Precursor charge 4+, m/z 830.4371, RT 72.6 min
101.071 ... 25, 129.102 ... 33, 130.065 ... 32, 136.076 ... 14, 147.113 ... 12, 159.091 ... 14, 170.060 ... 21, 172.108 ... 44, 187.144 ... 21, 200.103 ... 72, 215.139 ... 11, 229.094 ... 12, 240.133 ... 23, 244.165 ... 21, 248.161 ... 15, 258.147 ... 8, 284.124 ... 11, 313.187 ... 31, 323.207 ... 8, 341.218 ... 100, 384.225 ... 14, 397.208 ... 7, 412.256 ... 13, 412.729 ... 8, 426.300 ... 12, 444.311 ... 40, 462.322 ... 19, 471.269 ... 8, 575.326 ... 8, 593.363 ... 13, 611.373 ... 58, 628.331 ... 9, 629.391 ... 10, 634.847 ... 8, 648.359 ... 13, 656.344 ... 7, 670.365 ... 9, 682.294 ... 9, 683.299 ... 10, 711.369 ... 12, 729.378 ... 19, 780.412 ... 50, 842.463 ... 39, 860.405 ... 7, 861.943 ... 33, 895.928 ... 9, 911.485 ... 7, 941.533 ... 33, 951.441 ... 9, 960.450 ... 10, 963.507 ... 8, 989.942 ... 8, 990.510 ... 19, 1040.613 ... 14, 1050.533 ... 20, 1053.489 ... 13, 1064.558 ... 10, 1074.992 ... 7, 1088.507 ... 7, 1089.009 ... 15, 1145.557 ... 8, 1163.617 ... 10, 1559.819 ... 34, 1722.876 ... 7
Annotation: 147.113 [y1]; 248.161 [y2]; 963.507 [y8]; 1050.533 [y9]; 1163.617 [y10]; 1559.819 [y14]; 780.412 [y14++]; 1722.876 [y15]; 861.943 [y15++]; 911.485 [y16++]; 990.510 [y18++]; 258.147 [b2]; 628.331 [b6]; 729.378 [b7]; 842.463 [b8]; 941.533 [b9]; 471.269 [b9++]; 634.847 [b12++]; 670.365 [b13++]; 129.102 [y1-H2O]; 240.133 [b2-H2O]; 397.208 [b4-NH3]; 711.369 [b7-H2O]; 412.729 [b8-H2O++]; 284.124 [PAD internal]; 313.187 [VVN internal]; 136.076 [immonium Y]
ID: KEVGDVTIVVNNAGTVYPADLLSTKDEEITK, very strong
Mods: none; Formula: C145H240N36O52; Monoisotopic mass: 3317.7242 Da; Precursor error: -1.5 ppm; Share of listed intensity explained: 40%; Species: Homo sapiens; Measured neutral mass: 3317.719 Da; Order not shown by the fragments: K1-E2, V3-V6, V10-N12, G14-T15, P18-L21, T24-I29

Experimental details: The sample was prepared from Homo sapiens. Recorded for this sample: material: liver tissue; method: LC-MS/MS, Q Exactive HF. The digest was prepared with trypsin. MS/MS fragmentation: HCD.